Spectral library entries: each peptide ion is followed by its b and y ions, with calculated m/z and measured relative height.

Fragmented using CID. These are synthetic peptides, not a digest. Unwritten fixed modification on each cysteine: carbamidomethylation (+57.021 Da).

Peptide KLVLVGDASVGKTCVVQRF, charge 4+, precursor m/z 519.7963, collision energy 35
(166.086 11) [y1]
(171.131 1) [b3++]
(242.186 1) [b2]
(275.161 3) [y4++]
(277.207 2) [b5++]
(305.718 1) [b6++]
(322.187 2) [y2]
(324.695 1) [y5++]
(341.255 3) [b3]
(346.524 1) [y8+++]
(363.231 3) [b7++]
(365.531 1) [y9+++]
(389.908 2) [b12+++]
(398.553 19) [y10+++]
(398.750 19) [b8++]
(404.710 1) [y6++]
(423.591 15) [b13+++]
(442.266 11) [b9++]
(450.246 13) [y3]
(451.243 11) [y12+++]
(454.339 8) [b4]
(476.934 2) [b14+++]
(491.800 27) [b10++]
(508.593 10) [y14+++]
(509.957 5) [b15+++]
(520.311 1) [b11++]
(541.615 1) [y15+++]
(542.980 9) [b16+++]
(547.792 100) [y9++]
(549.314 23) [y4]
(553.407 11) [b5]
(579.310 3) [y16+++]
(584.358 1) [b12++]
(585.666 2) [b17+++]
(597.327 27) [y10++]
(610.429 3) [b6]
(612.333 1) [y17+++]
(634.882 1) [b13++]
(637.700 4) [b18+++]
(640.843 55) [y11++]
(648.383 3) [y5]
(650.028 15) [y18+++]
(676.361 5) [y12++]
(714.898 18) [b14++]
(725.456 11) [b7]
(733.875 1) [y13++]
(762.385 3) [y14++]
(764.432 19) [b15++]
(796.493 13) [b8]
(808.413 1) [y6]
(811.920 1) [y15++]
(868.462 1) [y16++]
(877.995 1) [b17++]
(883.525 7) [b9]
(909.461 1) [y7]
(982.593 1) [b10]
(1039.615 1) [b11]
(1094.578 1) [y9]

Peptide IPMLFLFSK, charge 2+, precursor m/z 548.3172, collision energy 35
(211.144 2) [b2]
(234.145 1) [y2]
(247.652 1) [y4++]
(321.186 1) [y5++]
(342.185 3) [b3]
(377.729 1) [y6++]
(381.213 2) [y3]
(443.249 3) [y7++]
(455.269 2) [b4]
(491.775 100) [y8++]
(494.297 2) [y4]
(602.337 1) [b5]
(641.366 11) [y5]
(715.421 1) [b6]
(754.450 11) [y6]
(862.490 1) [b7]
(885.490 16) [y7]
(949.522 1) [b8]
(982.543 12) [y8]

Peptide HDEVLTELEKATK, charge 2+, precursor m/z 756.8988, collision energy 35
(248.160 9) [y2]
(253.093 36) [b2]
(319.198 16) [y3]
(345.213 2) [y6++]
(348.172 2) [b6++]
(382.136 24) [b3]
(447.293 27) [y4]
(460.258 3) [y8++]
(469.235 4) [b8++]
(481.204 50) [b4]
(533.756 1) [b9++]
(566.335 11) [y10++]
(576.335 19) [y5]
(594.288 47) [b5]
(597.804 5) [b10++]
(630.856 7) [y11++]
(633.322 26) [b11++]
(683.846 24) [b12++]
(688.369 50) [y12++]
(689.419 30) [y6]
(695.336 18) [b6]
(818.462 24) [y7]
(824.378 24) [b7]
(919.509 90) [y8]
(937.463 25) [b8]
(1032.594 100) [y9]
(1066.505 54) [b9]
(1131.662 44) [y10]
(1194.600 25) [b10]
(1260.705 73) [y11]
(1265.637 16) [b11]
(1366.685 10) [b12]
(1375.731 28) [y12]

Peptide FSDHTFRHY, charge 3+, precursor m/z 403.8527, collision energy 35
(160.074 1) [y2++]
(182.081 16) [y1]
(235.108 8) [b2]
(238.124 1) [y3++]
(244.100 1) [b4++]
(294.624 1) [b5++]
(311.658 2) [y4++]
(319.140 4) [y2]
(350.135 4) [b3]
(362.182 7) [y5++]
(368.158 7) [b6++]
(430.712 29) [y6++]
(446.209 2) [b7++]
(475.241 3) [y3]
(487.194 2) [b4]
(488.225 55) [y7++]
(514.738 31) [b8++]
(531.741 100) [y8++]
(588.241 1) [b5]
(622.310 5) [y4]
(723.357 3) [y5]
(735.310 1) [b6]
(891.411 1) [b7]

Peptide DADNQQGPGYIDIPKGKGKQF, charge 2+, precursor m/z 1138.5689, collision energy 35
(416.141 1) [b4]
(422.240 2) [y3]
(479.261 5) [y4]
(544.200 3) [b5]
(559.322 1) [y10++]
(607.356 3) [y5]
(664.378 20) [y6]
(672.258 4) [b6]
(697.396 1) [y12++]
(729.280 4) [b7]
(774.433 3) [y14++]
(792.473 5) [y7]
(802.943 1) [y15++]
(826.333 2) [b8]
(835.394 1) [b16++]
(883.354 1) [b9]
(889.525 100) [y8]
(899.442 1) [b17++]
(927.953 2) [b18++]
(988.023 58) [y18++]
(992.000 20) [b19++]
(1002.609 90) [y9]
(1045.537 11) [y19++]
(1046.417 15) [b10]
(1056.029 14) [b20++]
(1081.055 50) [y20++]
(1117.636 16) [y10]
(1159.501 7) [b11]
(1230.720 12) [y11]
(1274.528 21) [b12]
(1387.612 14) [b13]
(1393.784 3) [y12]
(1450.805 3) [y13]
(1484.665 1) [b14]
(1547.858 12) [y14]
(1604.880 16) [y15]
(1612.760 1) [b15]
(1669.782 1) [b16]
(1732.938 1) [y16]
(1797.877 6) [b17]
(1854.898 1) [b18]
(1860.997 1) [y17]
(1982.993 1) [b19]

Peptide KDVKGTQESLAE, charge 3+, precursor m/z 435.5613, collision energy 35
(172.102 1) [b3++]
(236.150 1) [b4++]
(244.129 2) [b2]
(264.661 1) [b5++]
(315.184 1) [b6++]
(332.182 1) [y3]
(379.214 1) [b7++]
(471.293 3) [b4]
(481.743 1) [y9++]
(487.251 4) [b9++]
(548.256 1) [y5]
(579.312 100) [b11++]
(629.362 2) [b6]
(676.315 1) [y6]
(757.420 1) [b7]
(777.362 1) [y7]
(834.384 1) [y8]
(886.463 1) [b8]
(962.479 1) [y9]
(973.495 1) [b9]
(1061.547 1) [y10]
(1086.579 1) [b10]
(1157.616 1) [b11]